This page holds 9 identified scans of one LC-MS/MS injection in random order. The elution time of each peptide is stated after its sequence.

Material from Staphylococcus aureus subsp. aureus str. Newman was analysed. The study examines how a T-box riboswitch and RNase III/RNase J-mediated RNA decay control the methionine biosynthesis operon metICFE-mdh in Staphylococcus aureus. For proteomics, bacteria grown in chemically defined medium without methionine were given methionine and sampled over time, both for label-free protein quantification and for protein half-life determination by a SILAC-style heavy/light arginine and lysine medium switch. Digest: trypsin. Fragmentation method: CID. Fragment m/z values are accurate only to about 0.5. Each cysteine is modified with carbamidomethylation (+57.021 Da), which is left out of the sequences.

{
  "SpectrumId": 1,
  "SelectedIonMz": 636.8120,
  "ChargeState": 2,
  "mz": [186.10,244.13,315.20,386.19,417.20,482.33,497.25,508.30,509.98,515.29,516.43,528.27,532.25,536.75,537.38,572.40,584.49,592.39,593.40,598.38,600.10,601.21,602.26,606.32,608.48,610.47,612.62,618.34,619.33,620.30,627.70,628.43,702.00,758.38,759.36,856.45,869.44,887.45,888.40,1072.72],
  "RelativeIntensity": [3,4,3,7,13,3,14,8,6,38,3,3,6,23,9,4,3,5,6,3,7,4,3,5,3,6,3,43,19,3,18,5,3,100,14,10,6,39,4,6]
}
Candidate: SLGKEPEDQNR (prob. 99%)
Assigned peaks:
- 386.19: b4
- 417.20: y3
- 497.25: b5-H2O
- 508.30: y8++
- 515.29: b5
- 516.43: b5 13C
- 532.25: y4
- 536.75: y9++
- 593.40: y10++
- 627.70: parent-H2O++
- 758.38: y6
- 759.36: y6 13C
- 856.45: b8
- 869.44: y7-H2O
- 887.45: y7
- 888.40: y7 13C
Recorded at 19.1 min

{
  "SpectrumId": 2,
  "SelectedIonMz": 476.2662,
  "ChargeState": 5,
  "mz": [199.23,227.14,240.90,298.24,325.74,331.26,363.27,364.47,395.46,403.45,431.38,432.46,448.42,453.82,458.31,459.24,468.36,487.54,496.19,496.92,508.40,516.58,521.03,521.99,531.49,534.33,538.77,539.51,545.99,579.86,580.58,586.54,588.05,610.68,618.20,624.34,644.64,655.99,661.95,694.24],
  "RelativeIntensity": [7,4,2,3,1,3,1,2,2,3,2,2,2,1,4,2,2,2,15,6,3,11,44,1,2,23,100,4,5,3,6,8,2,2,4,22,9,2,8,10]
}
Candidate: LLAPILVHTAEEVWSHTPHVK (prob. 99%)
Assigned peaks:
- 199.23: a2
- 227.14: b2
- 298.24: b3
- 403.45: y7++
- 496.19: y8++
- 508.40: b5
- 545.99: y9++
- 579.86: b11++
- 586.54: y15+++
- 624.34: y16+++
- 644.64: b12++
- 661.95: y17+++
- 694.24: b13++ or y18+++
Recorded at 123.3 min

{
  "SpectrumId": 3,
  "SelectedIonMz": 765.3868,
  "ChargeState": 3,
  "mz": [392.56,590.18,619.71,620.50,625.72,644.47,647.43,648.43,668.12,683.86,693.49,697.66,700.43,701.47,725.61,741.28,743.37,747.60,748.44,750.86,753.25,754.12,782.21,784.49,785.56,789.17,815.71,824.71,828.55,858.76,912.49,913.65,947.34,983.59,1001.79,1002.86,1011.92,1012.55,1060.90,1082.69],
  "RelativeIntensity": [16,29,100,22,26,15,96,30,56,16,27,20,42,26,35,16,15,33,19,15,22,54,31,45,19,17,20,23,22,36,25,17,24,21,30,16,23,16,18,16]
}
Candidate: EYTGKELEYVVAQHPFLDR (prob. 99%)
Assigned peaks:
- 647.43: y5
- 648.43: y5 13C
- 668.12: y17+++
- 784.49: y6
- 785.56: y6 13C
- 815.71: b14-H2O++
- 824.71: b14++
- 858.76: y14++
- 912.49: y7
- 913.65: y7 13C
- 983.59: y8
- 1001.79: y17++
- 1060.90: b18++
- 1082.69: y9
Recorded at 100.2 min

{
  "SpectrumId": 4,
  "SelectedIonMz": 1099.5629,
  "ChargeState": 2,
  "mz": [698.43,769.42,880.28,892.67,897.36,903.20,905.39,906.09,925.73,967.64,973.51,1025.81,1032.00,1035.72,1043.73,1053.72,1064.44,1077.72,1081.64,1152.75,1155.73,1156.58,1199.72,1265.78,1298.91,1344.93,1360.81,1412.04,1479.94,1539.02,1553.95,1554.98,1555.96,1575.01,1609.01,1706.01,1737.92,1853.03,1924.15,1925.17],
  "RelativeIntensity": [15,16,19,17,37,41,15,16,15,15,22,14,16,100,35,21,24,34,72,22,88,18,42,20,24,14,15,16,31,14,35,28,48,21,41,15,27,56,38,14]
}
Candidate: TYEVMYIVRPNIEEDAKK (prob. 99%)
Assigned peaks:
- 769.42: b6-H2O
- 903.20: y15++
- 967.64: y16++
- 1043.73: y9
- 1155.73: b9
- 1156.58: b9 13C
- 1199.72: y10
- 1298.91: y11
- 1412.04: y12
- 1479.94: b12
- 1575.01: y13
- 1609.01: b13
- 1706.01: y14
- 1737.92: b14
- 1853.03: b15
- 1924.15: b16
- 1925.17: b16 13C
Recorded at 82.5 min

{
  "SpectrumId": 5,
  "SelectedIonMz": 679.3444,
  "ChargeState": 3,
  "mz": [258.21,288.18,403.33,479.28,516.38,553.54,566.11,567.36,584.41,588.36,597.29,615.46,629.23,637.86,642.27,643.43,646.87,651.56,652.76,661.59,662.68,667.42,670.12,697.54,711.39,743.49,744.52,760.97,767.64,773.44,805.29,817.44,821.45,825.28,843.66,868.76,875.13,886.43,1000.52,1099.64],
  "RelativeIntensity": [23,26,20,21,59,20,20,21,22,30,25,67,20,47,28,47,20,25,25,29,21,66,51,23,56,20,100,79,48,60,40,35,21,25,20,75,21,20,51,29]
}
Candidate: AAEELEKDGYSVEVIDLR (prob. 99%)
Assigned peaks:
- 288.18: y2
- 403.33: y3
- 516.38: y4
- 588.36: b11-H2O++
- 597.29: b11++
- 615.46: y5
- 637.86: b12-H2O++
- 643.43: b6
- 646.87: b12++
- 697.54: y12++
- 711.39: b13++
- 743.49: a7
- 744.52: y6
- 760.97: b14++
- 817.44: b15++
- 843.66: y7
- 875.13: b16++
- 886.43: b8
Recorded at 95.3 min

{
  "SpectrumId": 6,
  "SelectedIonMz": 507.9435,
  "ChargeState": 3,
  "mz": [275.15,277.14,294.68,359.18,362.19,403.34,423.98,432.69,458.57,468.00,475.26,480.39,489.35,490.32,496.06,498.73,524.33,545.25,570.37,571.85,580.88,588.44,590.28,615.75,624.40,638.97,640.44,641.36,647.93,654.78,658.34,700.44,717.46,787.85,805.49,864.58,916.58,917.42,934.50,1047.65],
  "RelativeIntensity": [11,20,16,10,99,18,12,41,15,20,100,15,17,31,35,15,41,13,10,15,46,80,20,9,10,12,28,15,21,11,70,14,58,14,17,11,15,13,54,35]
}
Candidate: LNTTDIFEILSQK (prob. 99%)
Assigned peaks:
- 275.15: y2
- 294.68: y5++
- 359.18: y6++
- 362.19: y3
- 403.34: b7++
- 423.98: y7-H2O++
- 432.69: y7++
- 468.00: b8++
- 475.26: y4
- 480.39: y8-H2O++
- 489.35: y8++
- 524.33: b9++
- 545.25: b5
- 570.37: y5-H2O
- 571.85: b10-H2O++
- 580.88: b10++
- 588.44: y5
- 624.40: b11++
- 638.97: y11-H2O++
- 647.93: y11++
- 658.34: b6
- 700.44: y6-NH3
- 717.46: y6
- 805.49: b7
- 864.58: y7
- 934.50: b8
- 1047.65: b9
Recorded at 136.8 min

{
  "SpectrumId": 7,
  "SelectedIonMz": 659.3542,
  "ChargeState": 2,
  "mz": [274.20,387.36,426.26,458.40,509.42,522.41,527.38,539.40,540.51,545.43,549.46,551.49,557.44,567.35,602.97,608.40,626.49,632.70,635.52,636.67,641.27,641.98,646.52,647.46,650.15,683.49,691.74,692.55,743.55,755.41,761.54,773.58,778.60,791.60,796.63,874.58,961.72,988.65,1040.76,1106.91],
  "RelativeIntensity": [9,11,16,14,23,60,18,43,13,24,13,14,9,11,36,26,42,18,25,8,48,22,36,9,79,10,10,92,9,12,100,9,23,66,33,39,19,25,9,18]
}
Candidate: ESLNLDTSALVR (prob. 99%)
Assigned peaks:
- 274.20: y2
- 387.36: y3
- 426.26: b4-H2O
- 458.40: y4
- 527.38: y5-H2O
- 539.40: b5-H2O
- 540.51: b5-H2O 13C
- 545.43: y5
- 551.49: y10++
- 557.44: b5
- 646.52: y6
- 647.46: y6 13C
- 650.15: parent-H2O++
- 743.55: y7-H2O
- 755.41: b7-H2O
- 761.54: y7
- 773.58: b7
- 874.58: y8
- 988.65: y9
Recorded at 90.6 min

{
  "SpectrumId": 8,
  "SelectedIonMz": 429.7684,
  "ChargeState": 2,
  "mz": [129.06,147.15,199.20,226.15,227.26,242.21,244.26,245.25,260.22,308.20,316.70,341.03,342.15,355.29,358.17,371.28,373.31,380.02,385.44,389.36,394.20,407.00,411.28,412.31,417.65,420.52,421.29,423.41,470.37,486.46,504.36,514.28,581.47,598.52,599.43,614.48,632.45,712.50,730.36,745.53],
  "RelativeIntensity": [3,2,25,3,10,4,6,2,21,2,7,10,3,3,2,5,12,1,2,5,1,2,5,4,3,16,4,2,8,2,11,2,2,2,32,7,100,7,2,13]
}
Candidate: IIKDELK (prob. 99%)
Assigned peaks:
- 147.15: y1
- 199.20: a2
- 227.26: b2
- 242.21: y2-H2O
- 260.22: y2
- 316.70: y5++
- 355.29: b3
- 371.28: y3-H2O
- 373.31: y6++
- 389.36: y3
- 470.37: b4
- 504.36: y4
- 599.43: b5
- 614.48: y5-H2O
- 632.45: y5
- 712.50: b6
- 745.53: y6
Recorded at 26.2 min

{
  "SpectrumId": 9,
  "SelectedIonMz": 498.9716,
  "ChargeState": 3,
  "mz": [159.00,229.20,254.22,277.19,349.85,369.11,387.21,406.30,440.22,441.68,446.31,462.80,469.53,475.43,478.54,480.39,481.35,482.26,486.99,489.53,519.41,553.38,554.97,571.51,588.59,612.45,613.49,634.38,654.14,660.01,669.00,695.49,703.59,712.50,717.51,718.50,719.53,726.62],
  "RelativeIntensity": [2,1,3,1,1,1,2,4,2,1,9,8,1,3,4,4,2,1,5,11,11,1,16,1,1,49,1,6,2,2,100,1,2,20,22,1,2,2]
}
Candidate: ASLDAILLNARPIK (prob. 99%)
Assigned peaks:
- 159.00: b2
- 254.22: b3-H2O
- 387.21: b4
- 406.30: y7++
- 446.31: y12+++
- 462.80: y8++
- 475.43: y13+++
- 519.41: y9++
- 554.97: y10++
- 612.45: y11++
- 669.00: y12++
- 703.59: y13-H2O++
- 712.50: y13++
Recorded at 98.7 min